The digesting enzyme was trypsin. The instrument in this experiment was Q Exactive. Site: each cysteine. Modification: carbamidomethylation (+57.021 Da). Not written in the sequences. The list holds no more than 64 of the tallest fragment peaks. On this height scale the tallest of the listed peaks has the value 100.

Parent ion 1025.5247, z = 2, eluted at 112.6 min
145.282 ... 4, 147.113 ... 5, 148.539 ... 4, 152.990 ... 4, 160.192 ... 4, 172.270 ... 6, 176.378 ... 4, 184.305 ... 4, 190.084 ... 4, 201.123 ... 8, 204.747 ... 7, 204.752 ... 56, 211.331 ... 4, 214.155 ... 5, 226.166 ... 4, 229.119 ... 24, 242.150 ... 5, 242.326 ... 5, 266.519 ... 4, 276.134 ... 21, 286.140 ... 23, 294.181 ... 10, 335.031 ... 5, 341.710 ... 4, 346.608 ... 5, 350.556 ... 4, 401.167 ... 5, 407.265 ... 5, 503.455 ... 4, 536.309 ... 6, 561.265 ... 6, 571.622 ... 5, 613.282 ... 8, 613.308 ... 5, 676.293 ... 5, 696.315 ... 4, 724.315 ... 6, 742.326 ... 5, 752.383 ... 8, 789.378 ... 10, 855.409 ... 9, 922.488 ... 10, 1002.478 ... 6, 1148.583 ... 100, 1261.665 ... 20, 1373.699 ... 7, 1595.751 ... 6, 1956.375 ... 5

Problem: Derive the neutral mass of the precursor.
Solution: Take the m/z, subtract 1.00728, multiply what remains by 2, and you get 2049.035 Da.

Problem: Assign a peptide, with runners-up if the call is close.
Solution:
#1 IDIGDFQLPEGLTDELFK	0.98

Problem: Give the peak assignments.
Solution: y1+ at 147.11 | y2+ at 294.18 | y3+ at 407.27 | y4+ at 536.31 | y6+ at 752.38 | y8+ at 922.49 | y10+ at 1148.58 | y11+ at 1261.67 | b2+ at 229.12 | b7+ at 789.38 | a2+ at 201.12 | int(QL-CO) at 214.16 | int(QL) at 242.15 | int(FQ) at 276.13 | int(DIG) at 286.14 | int(DIGD) at 401.17 | int(PEGLTD) at 613.28